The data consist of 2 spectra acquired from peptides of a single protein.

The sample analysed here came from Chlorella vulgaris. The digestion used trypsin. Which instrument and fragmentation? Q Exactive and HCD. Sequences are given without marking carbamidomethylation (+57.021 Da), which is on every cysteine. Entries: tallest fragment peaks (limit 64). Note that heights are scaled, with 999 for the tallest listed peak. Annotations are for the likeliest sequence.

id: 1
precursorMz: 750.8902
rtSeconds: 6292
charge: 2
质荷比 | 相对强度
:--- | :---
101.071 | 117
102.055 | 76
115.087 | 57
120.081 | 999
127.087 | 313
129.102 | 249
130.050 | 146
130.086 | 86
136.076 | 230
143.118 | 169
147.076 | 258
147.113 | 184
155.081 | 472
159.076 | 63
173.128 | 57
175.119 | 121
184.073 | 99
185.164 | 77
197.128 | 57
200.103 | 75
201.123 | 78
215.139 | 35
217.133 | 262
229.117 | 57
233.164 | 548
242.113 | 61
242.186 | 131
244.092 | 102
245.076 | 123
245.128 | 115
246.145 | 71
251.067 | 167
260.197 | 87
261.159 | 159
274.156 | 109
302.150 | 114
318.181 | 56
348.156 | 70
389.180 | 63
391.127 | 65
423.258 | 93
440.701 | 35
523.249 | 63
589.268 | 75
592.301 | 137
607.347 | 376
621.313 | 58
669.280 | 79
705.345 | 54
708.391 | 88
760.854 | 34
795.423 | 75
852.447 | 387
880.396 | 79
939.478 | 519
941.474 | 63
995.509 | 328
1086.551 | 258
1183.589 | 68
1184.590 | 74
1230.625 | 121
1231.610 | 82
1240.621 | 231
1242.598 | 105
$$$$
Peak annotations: [(120.081, "Imm-F"), (127.087, "internal-GP-CO"), (129.102, "y1-H2O"), (130.086, "y1-NH3"), (136.076, "Imm-Y"), (147.113, "y1"), (155.081, "internal-GP"), (217.133, "internal-PF-CO"), (233.164, "a2"), (242.186, "y2-H2O"), (245.128, "internal-PF"), (260.197, "y2"), (261.159, "b2"), (302.150, "internal-GPF"), (318.181, "b3"), (348.156, "internal-PSY"), (389.180, "internal-GPFS"), (423.258, "y3"), (592.301, "y11(2+)"), (607.347, "y5"), (708.391, "y6"), (795.423, "y7"), (852.447, "y8"), (939.478, "y9"), (1086.551, "y10"), (1183.589, "y11"), (1184.590, "y11 M+1"), (1240.621, "y12")]
Rank 1: FLGPFSGSTPSYLK 99%

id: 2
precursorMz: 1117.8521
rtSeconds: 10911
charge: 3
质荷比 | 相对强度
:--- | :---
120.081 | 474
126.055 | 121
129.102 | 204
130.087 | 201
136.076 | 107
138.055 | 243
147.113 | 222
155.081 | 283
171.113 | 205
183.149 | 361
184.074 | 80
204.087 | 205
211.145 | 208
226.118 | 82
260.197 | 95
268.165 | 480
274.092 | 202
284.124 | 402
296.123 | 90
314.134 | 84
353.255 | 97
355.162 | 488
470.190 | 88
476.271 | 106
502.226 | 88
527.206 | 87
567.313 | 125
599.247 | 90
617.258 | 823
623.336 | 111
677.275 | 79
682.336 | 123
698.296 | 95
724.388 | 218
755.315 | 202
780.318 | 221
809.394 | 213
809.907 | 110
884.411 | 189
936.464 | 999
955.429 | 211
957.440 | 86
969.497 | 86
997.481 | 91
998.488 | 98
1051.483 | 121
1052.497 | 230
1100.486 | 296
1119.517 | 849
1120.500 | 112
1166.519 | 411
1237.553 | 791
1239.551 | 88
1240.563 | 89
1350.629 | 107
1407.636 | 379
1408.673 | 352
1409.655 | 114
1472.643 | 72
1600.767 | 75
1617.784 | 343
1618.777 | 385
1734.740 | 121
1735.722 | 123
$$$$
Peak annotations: [(120.081, "Imm-F"), (129.102, "y1-H2O"), (130.087, "y1-NH3"), (136.076, "Imm-Y"), (147.113, "y1"), (155.081, "b2"), (171.113, "internal-LG"), (183.149, "internal-PL-CO"), (211.145, "internal-PL"), (226.118, "b3"), (260.197, "y2"), (268.165, "internal-PLG"), (284.124, "internal-PGE"), (296.123, "internal-PDT-H2O"), (314.134, "internal-PDT"), (476.271, "y4"), (502.226, "internal-PGEAF"), (527.206, "b6"), (567.313, "internal-PLGLAD"), (623.336, "y5"), (677.275, "internal-PDTFSE"), (724.388, "y6"), (755.315, "b8"), (809.394, "y15(2+)"), (936.464, "y8"), (955.429, "b10"), (1051.483, "y9"), (1100.486, "b11-H2O"), (1166.519, "y10"), (1237.553, "y11"), (1350.629, "y12"), (1407.636, "y13"), (1472.643, "b15"), (1600.767, "y15-NH3"), (1617.784, "y15"), (1618.777, "y15 M+1"), (1734.740, "b17")]
Rank 1: GPAGEDLDSLYPGEAFDPLGLADDPDTFSELK 99%

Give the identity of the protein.
Chlorophyll a-b binding protein, chloroplastic (D9Q98_001761, A0A9D4Z099).

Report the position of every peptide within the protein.
FLGPFSGSTPSYLK (37-50), GPAGEDLDSLYPGEAFDPLGLADDPDTFSELK (160-191).

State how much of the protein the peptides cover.
Sequence coverage is 19% (46 of 248 residues).